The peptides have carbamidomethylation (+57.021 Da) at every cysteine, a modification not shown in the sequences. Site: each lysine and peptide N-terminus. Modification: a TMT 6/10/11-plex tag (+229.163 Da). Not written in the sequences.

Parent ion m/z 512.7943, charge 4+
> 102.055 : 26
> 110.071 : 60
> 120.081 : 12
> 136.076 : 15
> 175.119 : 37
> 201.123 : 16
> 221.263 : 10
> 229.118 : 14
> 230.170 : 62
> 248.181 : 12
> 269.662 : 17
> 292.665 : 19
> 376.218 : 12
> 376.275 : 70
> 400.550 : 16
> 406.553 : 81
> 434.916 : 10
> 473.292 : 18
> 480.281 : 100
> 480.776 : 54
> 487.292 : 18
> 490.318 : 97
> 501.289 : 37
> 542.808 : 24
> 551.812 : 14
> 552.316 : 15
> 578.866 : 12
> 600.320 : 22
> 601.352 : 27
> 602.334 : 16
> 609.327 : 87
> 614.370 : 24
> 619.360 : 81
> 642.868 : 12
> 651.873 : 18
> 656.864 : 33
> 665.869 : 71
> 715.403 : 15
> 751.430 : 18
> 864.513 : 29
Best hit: VLGDHLHTN[Deamidated]LVENK (confident, 98%)
Mods: deamidation on N9
Elemental formula: C85[13C]8H152N22[15N]2O27
Monoisotopic mass: 2047.1468 Da
Intensity explained: 73%
Protein match: Glutamine synthetase (DQK91_03950, A0A6P1ZJN8)
Protein positions: 412-425
Ion assignments:
mz,ion
490.318,y(2)
609.327,b(9)(2+)
406.553,b(9)(3+)
619.360,y(3)
665.869,b(10)(2+)
376.275,y(1)
230.170,intact tag
110.071,imm(H)
501.289,b(7)(2+)
656.864,b(10)-H2O(2+)
864.513,b(6)
601.352,y(3)-H2O
102.055,imm(E)
542.808,b(8)-H2O(2+)
614.370,b(4)
600.320,b(9)-H2O(2+)
473.292,y(2)-NH3
751.430,b(5)
602.334,y(3)-NH3
201.123,internal-N[Deamidated]L-CO
715.403,b(11)(2+)
552.316,b(8)(2+)+i
551.812,b(8)(2+)
229.118,internal-N[Deamidated]L
376.218,b(5)(2+)

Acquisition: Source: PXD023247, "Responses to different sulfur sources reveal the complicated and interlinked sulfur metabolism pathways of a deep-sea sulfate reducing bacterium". Source organism: Oceanidesulfovibrio marinus. The sample: run type: fraction series; strain: CS1; material: cells. Enzymatic digestion was performed using trypsin. The peptide ions were fragmented by HCD; the mass spectrometer was Q Exactive Plus.